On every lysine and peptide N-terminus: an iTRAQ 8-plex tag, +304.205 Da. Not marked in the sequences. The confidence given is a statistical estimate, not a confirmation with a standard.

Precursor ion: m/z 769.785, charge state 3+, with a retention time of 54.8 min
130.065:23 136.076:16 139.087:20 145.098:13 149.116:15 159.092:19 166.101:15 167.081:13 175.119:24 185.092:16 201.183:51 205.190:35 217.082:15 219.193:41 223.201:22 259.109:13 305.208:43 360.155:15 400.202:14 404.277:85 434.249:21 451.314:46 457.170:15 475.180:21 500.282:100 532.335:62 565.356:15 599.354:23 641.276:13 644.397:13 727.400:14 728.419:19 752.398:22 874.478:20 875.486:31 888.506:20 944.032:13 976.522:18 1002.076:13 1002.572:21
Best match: VQPYLDEFQKK
Match confidence: 0.90
Theoretical neutral mass: 2306.3402 Da
Intensity explained: 28%
Bond coverage: 4 of 10
Measured neutral mass: 2306.333 Da
Order taken from the database: P3-D6, E7-K10
Explained peaks: {"Imm-Y": 136.076, "intact tag": 305.208, "b1+": 404.277, "y1+": 451.314, "b2+": 532.335, "y5++": 644.397, "y9++": 888.506}

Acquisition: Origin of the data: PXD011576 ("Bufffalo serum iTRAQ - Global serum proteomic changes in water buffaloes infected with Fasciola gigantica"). Taxon: Bos taurus. Serum depleted of abundant proteins (ProteoMiner), trypsin digested, iTRAQ 8-plex labelled, pooled, high-pH reversed-phase fractionated; nanoLC C18 on Orbitrap Fusion Lumos, positive DDA. Recorded for this sample: material: serum; extract: abundant protein depletion (ProteoMiner), tryptic peptides. Protease: trypsin. Fragmentation was done with HCD.